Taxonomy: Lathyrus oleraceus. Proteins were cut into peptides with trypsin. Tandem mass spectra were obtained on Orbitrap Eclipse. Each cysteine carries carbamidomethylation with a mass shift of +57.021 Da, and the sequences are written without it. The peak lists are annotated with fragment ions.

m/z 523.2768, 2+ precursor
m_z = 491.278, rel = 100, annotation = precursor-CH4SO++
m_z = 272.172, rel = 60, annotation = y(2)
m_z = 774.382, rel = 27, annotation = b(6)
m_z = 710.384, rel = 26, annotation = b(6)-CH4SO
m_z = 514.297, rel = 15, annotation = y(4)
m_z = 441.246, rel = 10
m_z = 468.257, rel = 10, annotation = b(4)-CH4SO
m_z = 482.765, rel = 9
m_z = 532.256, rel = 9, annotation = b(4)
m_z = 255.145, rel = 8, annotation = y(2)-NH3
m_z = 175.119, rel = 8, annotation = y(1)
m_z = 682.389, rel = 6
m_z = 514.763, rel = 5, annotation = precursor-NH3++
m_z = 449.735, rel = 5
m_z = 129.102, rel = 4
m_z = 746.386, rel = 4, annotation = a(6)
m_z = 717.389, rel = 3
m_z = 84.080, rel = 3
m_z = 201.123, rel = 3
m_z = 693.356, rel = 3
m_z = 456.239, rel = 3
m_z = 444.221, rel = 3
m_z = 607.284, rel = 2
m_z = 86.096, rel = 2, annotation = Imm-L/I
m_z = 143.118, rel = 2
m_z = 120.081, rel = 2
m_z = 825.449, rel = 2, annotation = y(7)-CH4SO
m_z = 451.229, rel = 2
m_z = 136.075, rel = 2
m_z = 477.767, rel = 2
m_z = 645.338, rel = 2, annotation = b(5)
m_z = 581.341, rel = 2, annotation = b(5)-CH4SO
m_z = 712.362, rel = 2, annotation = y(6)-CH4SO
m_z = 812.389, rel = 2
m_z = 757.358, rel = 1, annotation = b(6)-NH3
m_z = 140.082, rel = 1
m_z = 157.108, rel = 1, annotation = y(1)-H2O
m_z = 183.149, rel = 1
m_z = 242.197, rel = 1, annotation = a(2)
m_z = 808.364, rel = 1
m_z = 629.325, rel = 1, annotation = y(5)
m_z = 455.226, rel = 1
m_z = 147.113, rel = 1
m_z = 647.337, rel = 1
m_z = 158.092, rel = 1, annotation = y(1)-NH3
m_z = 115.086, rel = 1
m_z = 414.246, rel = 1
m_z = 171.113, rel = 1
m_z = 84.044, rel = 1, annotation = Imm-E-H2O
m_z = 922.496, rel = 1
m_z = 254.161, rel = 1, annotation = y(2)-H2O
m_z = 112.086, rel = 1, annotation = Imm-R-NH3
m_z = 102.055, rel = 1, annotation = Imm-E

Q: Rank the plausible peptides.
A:
1. RLM(ox)DLEPR (99%)

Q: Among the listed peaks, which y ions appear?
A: y1, y2, y4 and y5.